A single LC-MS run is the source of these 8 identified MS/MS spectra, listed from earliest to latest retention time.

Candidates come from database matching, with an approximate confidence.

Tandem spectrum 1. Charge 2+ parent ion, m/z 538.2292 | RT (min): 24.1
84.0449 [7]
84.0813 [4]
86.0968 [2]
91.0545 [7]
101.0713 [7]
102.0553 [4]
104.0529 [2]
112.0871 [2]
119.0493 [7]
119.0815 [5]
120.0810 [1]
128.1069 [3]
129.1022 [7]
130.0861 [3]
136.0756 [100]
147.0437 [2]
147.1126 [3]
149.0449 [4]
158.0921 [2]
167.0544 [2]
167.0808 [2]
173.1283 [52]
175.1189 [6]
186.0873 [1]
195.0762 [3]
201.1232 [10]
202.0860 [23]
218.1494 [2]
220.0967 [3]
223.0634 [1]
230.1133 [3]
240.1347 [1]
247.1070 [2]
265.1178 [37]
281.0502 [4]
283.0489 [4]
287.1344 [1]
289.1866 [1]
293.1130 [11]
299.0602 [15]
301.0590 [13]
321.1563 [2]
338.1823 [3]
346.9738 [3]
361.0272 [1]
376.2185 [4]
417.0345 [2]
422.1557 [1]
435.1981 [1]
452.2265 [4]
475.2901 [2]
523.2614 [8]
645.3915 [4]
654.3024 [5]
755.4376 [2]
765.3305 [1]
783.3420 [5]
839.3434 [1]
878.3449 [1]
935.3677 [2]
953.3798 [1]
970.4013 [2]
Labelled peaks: 175.1189 = y1 +R; 338.1823 = y2 +Y; 452.2265 = y3 +N; 523.2614 = y4 +A; 654.3024 = y5 +M; 783.3420 = y6 +E; 293.1130 = b2 +YE; 422.1557 = b3 +E; 158.0921 = y1-NH3; 321.1563 = y2-NH3; 435.1981 = y3-NH3; 765.3305 = y6-H2O; 265.1178 = a2; 186.0873 = internal AN; 84.0449 = imm. E-H2O; 102.0553 = imm. E; 104.0529 = imm. M; 112.0871 = imm. R-NH3; 136.0756 = imm. Y
Top candidate: YEEMANYR [99%]

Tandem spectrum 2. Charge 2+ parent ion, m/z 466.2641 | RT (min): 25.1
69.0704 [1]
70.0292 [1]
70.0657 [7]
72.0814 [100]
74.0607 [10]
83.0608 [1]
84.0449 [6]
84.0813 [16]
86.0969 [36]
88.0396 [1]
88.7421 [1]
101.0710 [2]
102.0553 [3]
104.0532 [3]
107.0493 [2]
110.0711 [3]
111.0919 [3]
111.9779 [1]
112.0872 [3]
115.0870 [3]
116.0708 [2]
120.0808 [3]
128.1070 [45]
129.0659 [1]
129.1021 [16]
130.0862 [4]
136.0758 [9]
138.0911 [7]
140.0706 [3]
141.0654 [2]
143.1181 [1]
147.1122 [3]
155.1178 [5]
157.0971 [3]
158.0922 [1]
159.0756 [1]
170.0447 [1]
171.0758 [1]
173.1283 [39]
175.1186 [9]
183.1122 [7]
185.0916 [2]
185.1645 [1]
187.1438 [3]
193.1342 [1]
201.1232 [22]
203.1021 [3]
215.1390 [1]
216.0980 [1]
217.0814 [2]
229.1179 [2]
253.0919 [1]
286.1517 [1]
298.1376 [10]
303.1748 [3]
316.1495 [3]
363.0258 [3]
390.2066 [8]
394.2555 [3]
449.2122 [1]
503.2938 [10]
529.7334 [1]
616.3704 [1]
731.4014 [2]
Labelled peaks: 175.1186 = y1 +R; 303.1748 = y2 +Q; 390.2066 = y3 +S; 503.2938 = y4 +I; 616.3704 = y5 +I; 731.4014 = y6 +D; 201.1232 = b2 +VT; 316.1495 = b3 +D; 158.0922 = y1-NH3; 286.1517 = y2-NH3; 183.1122 = b2-H2O; 298.1376 = b3-H2O; 173.1283 = a2; 216.0980 = internal SQ; 217.0814 = internal TD; 229.1179 = internal DI; 72.0814 = imm. V; 74.0607 = imm. T; 84.0449 = imm. Q-NH3; 86.0969 = imm. L/I; 88.0396 = imm. D; 101.0710 = imm. Q; 112.0872 = imm. R-NH3
Top candidate: VTDIISQR [99%]

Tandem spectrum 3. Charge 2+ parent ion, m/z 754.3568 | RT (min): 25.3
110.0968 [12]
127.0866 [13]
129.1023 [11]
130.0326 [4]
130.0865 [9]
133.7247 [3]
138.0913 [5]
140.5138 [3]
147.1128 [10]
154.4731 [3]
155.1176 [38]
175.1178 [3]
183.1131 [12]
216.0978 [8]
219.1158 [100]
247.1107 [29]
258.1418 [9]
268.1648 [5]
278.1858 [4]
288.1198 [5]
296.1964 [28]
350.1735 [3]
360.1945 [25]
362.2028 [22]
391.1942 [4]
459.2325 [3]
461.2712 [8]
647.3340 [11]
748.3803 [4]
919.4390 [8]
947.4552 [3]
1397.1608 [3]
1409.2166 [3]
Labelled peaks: 147.1128 = y1 +K; 362.2028 = y3 +SQ; 461.2712 = y4 +V; 647.3340 = y6 +GE; 748.3803 = y7 +T; 919.4390 = y9 +GN; 247.1107 = b2 +M[Oxidation]V; 360.1945 = b3 +I; 129.1023 = y1-H2O; 130.0865 = y1-NH3; 258.1418 = y2-NH3; 183.1131 = b2-CH4SO; 296.1964 = b3-CH4SO; 219.1158 = a2; 216.0978 = internal NT; 288.1198 = internal TGE
Top candidate: M[Oxidation]VINDGNTGEVSQK [99%]

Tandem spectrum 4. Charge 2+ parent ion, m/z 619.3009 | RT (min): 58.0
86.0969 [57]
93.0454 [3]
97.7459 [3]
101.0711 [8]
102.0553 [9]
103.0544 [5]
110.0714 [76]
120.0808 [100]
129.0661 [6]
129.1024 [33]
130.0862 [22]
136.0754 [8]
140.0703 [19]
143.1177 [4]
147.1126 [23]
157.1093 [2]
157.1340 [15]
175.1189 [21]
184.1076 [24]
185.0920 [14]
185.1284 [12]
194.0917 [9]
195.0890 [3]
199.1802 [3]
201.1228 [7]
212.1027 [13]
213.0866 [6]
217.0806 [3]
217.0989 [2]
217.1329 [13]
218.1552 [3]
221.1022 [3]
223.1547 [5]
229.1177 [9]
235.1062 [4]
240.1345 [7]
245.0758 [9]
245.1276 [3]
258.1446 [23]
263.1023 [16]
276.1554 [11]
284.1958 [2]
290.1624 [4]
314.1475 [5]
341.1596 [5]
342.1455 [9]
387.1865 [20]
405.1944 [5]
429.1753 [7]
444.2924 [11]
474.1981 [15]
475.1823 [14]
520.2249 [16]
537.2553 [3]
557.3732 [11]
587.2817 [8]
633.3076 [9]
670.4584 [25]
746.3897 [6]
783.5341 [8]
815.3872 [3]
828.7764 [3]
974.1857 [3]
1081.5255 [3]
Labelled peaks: 147.1126 = y1 +K; 276.1554 = y2 +E; 405.1944 = y3 +E; 520.2249 = y4 +D; 633.3076 = y5 +I; 746.3897 = y6 +L; 129.1024 = y1-H2O; 130.0862 = y1-NH3; 258.1446 = y2-H2O; 387.1865 = y3-H2O; 212.1027 = b2-H2O; 213.0866 = b2-NH3; 474.1981 = b4-H2O; 475.1823 = b4-NH3; 587.2817 = b5-H2O; 815.3872 = b7-H2O; 101.0711 = a1; 201.1228 = internal DL-CO; 217.0806 = internal DE-CO; 229.1177 = internal DL; 235.1062 = internal FD-CO; 245.0758 = internal DE; 263.1023 = internal FD; 86.0969 = imm. L/I; 102.0553 = imm. E; 120.0808 = imm. F
Top candidate: QTFDLIDEEK [99%]

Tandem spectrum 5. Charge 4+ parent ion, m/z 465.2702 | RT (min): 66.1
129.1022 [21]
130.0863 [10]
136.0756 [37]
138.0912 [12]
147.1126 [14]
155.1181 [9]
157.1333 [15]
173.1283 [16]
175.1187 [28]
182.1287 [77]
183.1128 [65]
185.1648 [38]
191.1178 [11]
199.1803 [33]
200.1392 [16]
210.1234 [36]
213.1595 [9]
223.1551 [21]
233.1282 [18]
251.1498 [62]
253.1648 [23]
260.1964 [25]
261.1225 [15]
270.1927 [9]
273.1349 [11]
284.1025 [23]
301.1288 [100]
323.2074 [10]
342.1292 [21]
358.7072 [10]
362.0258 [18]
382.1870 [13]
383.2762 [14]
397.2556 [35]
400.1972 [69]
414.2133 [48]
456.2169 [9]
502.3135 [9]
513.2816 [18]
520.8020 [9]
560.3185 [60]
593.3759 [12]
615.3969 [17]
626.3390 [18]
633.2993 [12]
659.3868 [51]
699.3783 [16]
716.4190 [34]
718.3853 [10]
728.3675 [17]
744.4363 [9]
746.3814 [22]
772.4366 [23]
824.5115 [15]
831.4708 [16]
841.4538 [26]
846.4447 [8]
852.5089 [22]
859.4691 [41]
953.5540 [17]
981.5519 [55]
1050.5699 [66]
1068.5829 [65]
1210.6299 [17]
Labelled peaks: 147.1126 = y1 +K; 260.1964 = y2 +L; 397.2556 = y3 +H; 560.3185 = y4 +Y; 659.3868 = y5 +V; 129.1022 = y1-H2O; 130.0863 = y1-NH3; 210.1234 = b2-H2O; 323.2074 = b3-H2O; 593.3759 = b5-NH3; 852.5089 = b7-H2O; 981.5519 = b8-H2O; 1068.5829 = b9-H2O; 200.1392 = a2; 383.2762 = internal LLR; 400.1972 = internal VYH; 414.2133 = internal YHL; 513.2816 = internal IVYH; 136.0756 = imm. Y
Top candidate: QVLLRPYESIVYHLK [90%]

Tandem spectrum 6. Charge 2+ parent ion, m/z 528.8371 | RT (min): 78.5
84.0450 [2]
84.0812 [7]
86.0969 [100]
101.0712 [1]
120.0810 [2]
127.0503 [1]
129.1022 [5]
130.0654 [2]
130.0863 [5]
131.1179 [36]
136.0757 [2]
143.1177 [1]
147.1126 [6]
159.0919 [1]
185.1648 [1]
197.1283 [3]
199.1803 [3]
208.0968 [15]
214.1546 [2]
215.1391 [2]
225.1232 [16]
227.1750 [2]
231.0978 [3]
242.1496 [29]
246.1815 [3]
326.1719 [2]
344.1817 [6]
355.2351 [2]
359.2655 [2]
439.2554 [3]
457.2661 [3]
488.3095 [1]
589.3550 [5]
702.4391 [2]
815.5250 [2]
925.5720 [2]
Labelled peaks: 147.1126 = y1 +K; 246.1815 = y2 +V; 359.2655 = y3 +L; 488.3095 = y4 +E; 589.3550 = y5 +T; 702.4391 = y6 +I; 815.5250 = y7 +L; 242.1496 = b2 +LQ; 355.2351 = b3 +L; 129.1022 = y1-H2O; 130.0863 = y1-NH3; 925.5720 = y8-H2O; 225.1232 = b2-NH3; 214.1546 = a2; 197.1283 = internal IT-H2O; 199.1803 = internal LI-CO; 215.1391 = internal IT; 227.1750 = internal LI; 231.0978 = internal TE; 326.1719 = internal ITE-H2O; 344.1817 = internal ITE; 457.2661 = internal LITE; 84.0450 = imm. E-H2O; 84.0812 = imm. K-NH3; 86.0969 = imm. L/I; 101.0712 = imm. Q
Top candidate: LQLITELVK [99%]

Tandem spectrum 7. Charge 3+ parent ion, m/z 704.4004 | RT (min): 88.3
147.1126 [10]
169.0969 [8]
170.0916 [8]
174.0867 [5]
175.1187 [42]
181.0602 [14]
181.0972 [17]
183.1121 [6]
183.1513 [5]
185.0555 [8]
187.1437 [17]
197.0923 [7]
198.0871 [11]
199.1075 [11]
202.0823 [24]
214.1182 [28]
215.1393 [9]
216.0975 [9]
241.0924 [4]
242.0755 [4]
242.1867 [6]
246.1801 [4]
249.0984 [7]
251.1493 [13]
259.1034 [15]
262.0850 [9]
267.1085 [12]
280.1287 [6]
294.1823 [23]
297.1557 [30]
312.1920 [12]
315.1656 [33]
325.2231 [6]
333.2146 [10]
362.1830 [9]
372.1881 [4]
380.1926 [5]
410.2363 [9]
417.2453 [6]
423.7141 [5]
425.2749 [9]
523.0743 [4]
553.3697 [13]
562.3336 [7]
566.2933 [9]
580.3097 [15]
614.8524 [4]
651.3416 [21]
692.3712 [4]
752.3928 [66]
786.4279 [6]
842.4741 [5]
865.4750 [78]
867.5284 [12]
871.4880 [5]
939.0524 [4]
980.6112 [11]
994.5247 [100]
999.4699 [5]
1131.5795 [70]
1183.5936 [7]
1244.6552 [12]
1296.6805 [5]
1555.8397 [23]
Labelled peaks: 175.1187 = y1 +R; 417.2453 = y3 +IE; 580.3097 = y4 +Y; 651.3416 = y5 +A; 752.3928 = y6 +T; 865.4750 = y7 +L; 994.5247 = y8 +E; 1131.5795 = y9 +H; 566.2933 = y9++; 1244.6552 = y10 +L; 1555.8397 = y13 +PTI; 842.4741 = y14++ +K; 214.1182 = b2 +VN; 315.1656 = b3 +T; 867.5284 = b8; 980.6112 = b9 +L; 197.0923 = b2-NH3; 297.1557 = b3-H2O; 410.2363 = b4-H2O; 614.8524 = b11-H2O++; 181.0972 = internal PT-H2O; 187.1437 = internal TL-CO; 198.0871 = internal NT-H2O; 199.1075 = internal PT; 215.1393 = internal TL; 216.0975 = internal NT; 242.1867 = internal LK; 249.0984 = internal HE-H2O; 251.1493 = internal LH; 267.1085 = internal HE; 294.1823 = internal PTI-H2O; 312.1920 = internal PTI; 362.1830 = internal LHE-H2O; 380.1926 = internal LHE; 425.2749 = internal PTIL; 562.3336 = internal PTILH
Top candidate: VNTLKPTILHELTAYIER [99%]

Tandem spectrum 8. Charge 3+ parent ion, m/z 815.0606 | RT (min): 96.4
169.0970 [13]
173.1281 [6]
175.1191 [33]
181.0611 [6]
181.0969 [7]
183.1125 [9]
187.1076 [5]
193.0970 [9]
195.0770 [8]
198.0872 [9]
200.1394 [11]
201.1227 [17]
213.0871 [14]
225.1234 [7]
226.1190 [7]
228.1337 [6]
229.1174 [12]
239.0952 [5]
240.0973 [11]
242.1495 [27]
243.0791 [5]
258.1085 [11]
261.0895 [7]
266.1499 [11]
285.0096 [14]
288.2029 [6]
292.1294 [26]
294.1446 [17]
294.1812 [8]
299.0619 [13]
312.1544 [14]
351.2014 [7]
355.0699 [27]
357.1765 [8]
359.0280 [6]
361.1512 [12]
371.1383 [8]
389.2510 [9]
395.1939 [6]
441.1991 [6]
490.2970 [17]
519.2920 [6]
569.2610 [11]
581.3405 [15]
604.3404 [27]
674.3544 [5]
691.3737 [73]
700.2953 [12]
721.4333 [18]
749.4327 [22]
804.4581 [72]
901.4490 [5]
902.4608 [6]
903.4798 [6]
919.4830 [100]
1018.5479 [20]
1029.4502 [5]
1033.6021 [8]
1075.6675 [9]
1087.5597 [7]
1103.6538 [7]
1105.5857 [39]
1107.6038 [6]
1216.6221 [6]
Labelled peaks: 175.1191 = y1 +R; 288.2029 = y2 +I; 389.2510 = y3 +T; 490.2970 = y4 +T; 604.3404 = y5 +N; 691.3737 = y6 +S; 804.4581 = y7 +L; 919.4830 = y8 +D; 1018.5479 = y9 +V; 1105.5857 = y10 +S; 902.4608 = y8-NH3; 1216.6221 = y11-NH3; 213.0871 = b2-H2O; 312.1544 = b3-H2O; 441.1991 = b4-H2O; 569.2610 = b5-H2O; 700.2953 = b6-H2O; 1029.4502 = b9-H2O; 169.0970 = internal SV-H2O; 173.1281 = internal TV-CO; 183.1125 = internal TV-H2O; 187.1076 = internal SV; 201.1227 = internal TV; 229.1174 = internal VE; 240.0973 = internal EQ-H2O; 243.0791 = internal ME-H2O; 258.1085 = internal EQ; 261.0895 = internal ME; 292.1294 = internal YQ; 357.1765 = internal VEQ
Top candidate: ETVEQMESIYQSVDLSNTTIR [99%]

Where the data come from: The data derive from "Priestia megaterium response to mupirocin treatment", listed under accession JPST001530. Taxon: Priestia megaterium NBRC 15308 = ATCC 14581. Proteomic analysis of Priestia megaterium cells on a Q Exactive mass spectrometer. Sample conditions: strain: NBRC 15308 (ATCC 14581). Protein cleavage by trypsin. The mass spectrometer used for acquisition was Q Exactive.